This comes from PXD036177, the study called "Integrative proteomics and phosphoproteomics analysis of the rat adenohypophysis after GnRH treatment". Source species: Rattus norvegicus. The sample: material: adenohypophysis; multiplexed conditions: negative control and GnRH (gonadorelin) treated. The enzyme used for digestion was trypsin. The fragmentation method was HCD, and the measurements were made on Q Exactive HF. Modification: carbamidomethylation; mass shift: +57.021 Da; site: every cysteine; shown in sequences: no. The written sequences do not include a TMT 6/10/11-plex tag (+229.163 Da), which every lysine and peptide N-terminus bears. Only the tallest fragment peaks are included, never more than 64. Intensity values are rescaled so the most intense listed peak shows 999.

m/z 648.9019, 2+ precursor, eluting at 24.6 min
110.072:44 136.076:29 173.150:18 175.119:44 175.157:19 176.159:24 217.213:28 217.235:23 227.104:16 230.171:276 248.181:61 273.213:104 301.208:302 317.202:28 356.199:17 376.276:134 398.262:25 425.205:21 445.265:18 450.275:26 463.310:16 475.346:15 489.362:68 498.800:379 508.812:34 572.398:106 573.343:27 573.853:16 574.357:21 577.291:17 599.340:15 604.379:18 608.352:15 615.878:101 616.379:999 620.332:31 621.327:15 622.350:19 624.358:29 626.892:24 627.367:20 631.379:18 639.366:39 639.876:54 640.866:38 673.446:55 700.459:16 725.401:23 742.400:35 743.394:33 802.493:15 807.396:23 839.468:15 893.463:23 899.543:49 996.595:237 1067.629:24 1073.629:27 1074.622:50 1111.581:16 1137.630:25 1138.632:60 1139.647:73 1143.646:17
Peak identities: y1 +K = 376.28; y2 +V = 475.35; y3 +P = 572.40; y4 +T = 673.45; y5 +E = 802.49; y6 +P = 899.54; y6++ = 450.28; y7 +P = 996.60; y7++ = 498.80; b1 +A = 301.21; b2 +P = 398.26; b4 +PE = 624.36; b5 +T = 725.40; a1 = 273.21; PPET internal = 425.21; PPETPV internal = 621.33; cleaved tag = 230.17
Leading candidate: APPETPVK
ID confidence: 99%
Other possibilities: none
Modifications: only the fixed ones; Molecular formula: C54[13C]8H103N11[15N]2O16; Backbone bonds with an ion: 7 of 7; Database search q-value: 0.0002; Protein match: RNA-binding protein 45 (Rbm45, Q8CFD1); Observed mass: 1295.789 Da; Residues the ladder does not order: none